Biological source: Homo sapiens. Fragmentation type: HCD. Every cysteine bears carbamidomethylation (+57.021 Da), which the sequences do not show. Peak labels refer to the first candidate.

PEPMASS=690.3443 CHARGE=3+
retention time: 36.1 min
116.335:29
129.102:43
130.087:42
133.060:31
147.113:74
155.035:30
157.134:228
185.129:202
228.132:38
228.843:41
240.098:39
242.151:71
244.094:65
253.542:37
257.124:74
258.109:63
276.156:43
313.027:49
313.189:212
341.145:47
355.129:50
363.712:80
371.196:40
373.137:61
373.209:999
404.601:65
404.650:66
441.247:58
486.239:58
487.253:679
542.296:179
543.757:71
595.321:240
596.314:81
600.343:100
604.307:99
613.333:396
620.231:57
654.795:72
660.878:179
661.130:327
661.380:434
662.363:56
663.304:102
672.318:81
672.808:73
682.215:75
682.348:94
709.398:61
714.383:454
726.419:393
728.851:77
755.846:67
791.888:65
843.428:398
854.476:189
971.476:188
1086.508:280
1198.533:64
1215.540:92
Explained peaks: {"y1 +K": 147.113, "y2 +E": 276.156, "y3 +P": 373.209, "y4 +N": 487.253, "y5 +I": 600.343, "y6 +N": 714.383, "y7 +E": 843.428, "y8 +Q": 971.476, "y8^2": 486.239, "y9 +D": 1086.508, "y9^2": 543.757, "y10 +E": 1215.540, "y11^2 +Q": 672.318, "y12^2 +L": 728.851, "b2 +AL": 185.129, "b3 +Q": 313.189, "b4 +Q": 441.247, "b5 +T": 542.296, "b6 +A": 613.333, "b7 +L": 726.419, "b8 +Q": 854.476, "y1-18": 129.102, "y1-17": 130.087, "y10-17": 1198.533, "y11-18^2": 663.304, "y13-17^2": 755.846, "b6-18": 595.321, "b6-17": 596.314, "b7-17": 709.398, "a2": 157.134, "QE-18 internal": 240.098, "LQ internal": 242.151, "DQ internal": 244.094, "QQ internal": 257.124, "QE internal": 258.109, "NPE internal": 341.145, "LQE internal": 371.196, "QED internal": 373.137}
Plausible peptides:
1. ALQQTALQEDQENINPEK, 0.99
Elemental formula: C86H141N25O34
Mass error: +1.8 ppm
Backbone bonds with an ion: 16 of 17
Protein match: Cyclin-A2 (CCNA2, P20248)
Organism: Homo sapiens
Order not shown by the fragments: A1-L2